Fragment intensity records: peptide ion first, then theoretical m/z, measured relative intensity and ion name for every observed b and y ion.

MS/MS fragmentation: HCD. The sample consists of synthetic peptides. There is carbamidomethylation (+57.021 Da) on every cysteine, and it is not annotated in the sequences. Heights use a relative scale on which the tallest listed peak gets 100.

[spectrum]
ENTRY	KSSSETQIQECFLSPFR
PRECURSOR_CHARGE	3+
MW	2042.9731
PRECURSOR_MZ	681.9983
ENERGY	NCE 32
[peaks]
175.119/22 y1
210.124/4 y3++
216.134/2 b2
303.166/2 b3
310.648/1 b6++
322.187/3 y2
374.677/8 b7++
383.716/1 y6++
390.198/2 b4
419.240/48 y3
431.219/5 b8++
463.731/2 y7++
495.249/3 b9++
506.272/100 y4
519.241/16 b5
559.770/6 b10++
592.282/2 y9++
619.356/74 y5
713.319/4 b12++
748.347/69 b7
763.377/1 y12++
766.425/60 y6
861.431/42 b8
926.455/53 y7
989.490/13 b9
1055.498/58 y8
1118.532/10 b10
1183.556/21 y9
1278.563/4 b11
1296.641/4 y10

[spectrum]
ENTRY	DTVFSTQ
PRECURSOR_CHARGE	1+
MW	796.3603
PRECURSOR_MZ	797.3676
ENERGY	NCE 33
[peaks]
147.076/100 y1
217.082/21 b2
248.124/52 y2
316.150/33 b3
335.156/11 y3
463.219/6 b4
482.225/10 y4

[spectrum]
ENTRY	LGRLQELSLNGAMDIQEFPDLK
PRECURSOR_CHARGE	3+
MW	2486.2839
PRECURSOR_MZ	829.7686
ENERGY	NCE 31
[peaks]
147.113/23 y1
171.113/4 b2
260.197/35 y2
449.261/11 b8++
472.277/100 y4
568.357/9 b5
591.336/21 b11++
619.345/43 y5
626.854/10 b12++
692.374/9 b13++
697.399/27 b6
748.388/34 y6
749.888/8 b14++
810.483/32 b7
876.446/46 y7
897.515/45 b8
934.980/24 b17++
989.530/60 y8
1010.599/30 b9
1104.557/45 y9
1124.642/18 b10
1235.598/28 y10
1252.701/17 b12
1306.635/12 y11
1363.656/10 y12
1498.768/13 b14

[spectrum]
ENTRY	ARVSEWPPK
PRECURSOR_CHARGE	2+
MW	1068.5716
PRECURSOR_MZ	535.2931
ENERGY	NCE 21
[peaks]
244.166/10 y2
341.218/78 y3
365.188/10 b6++
413.714/14 b7++
527.298/85 y4
543.289/90 b5
729.368/100 b6
826.421/12 b7

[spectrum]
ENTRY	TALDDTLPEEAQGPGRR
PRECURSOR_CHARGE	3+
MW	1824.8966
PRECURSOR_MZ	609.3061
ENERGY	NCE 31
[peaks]
173.092/48 b2
175.119/14 y1
286.176/4 b3
371.209/5 y7++
401.203/4 b4
435.731/4 y8++
485.294/2 y4
548.778/58 y10++
605.320/18 y11++
655.844/45 y12++
713.358/52 y13++
770.871/100 y14++
827.413/90 y15++
827.415/90 b8
862.932/8 y16++

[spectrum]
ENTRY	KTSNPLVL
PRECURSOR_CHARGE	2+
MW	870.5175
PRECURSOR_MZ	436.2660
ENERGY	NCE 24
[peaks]
132.102/42 y1
230.150/1 b2
231.170/33 y2
264.642/25 b5++
317.182/1 b3
321.184/50 b6++
370.719/14 b7++
431.225/28 b4
441.307/4 y4
528.278/24 b5
641.362/100 b6
740.430/75 b7